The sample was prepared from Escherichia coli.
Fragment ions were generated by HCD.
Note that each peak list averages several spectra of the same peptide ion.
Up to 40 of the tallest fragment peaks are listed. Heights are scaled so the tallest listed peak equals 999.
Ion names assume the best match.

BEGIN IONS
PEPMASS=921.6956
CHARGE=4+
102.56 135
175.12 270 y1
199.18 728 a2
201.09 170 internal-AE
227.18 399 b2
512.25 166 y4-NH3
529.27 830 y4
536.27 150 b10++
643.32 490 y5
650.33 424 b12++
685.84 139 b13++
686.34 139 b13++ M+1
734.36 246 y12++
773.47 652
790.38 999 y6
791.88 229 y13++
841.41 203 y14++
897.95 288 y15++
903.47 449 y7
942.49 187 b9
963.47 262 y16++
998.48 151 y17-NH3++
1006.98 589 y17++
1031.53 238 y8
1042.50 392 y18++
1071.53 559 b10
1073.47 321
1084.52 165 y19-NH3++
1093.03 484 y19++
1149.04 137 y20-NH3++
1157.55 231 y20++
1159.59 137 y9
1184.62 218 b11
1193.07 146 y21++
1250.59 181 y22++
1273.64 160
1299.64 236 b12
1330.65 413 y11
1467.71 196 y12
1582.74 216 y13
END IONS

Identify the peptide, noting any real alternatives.
LLSGQKEDAELDAETASMLVDHGNQQIFNPQER
Confidence in the match: 99%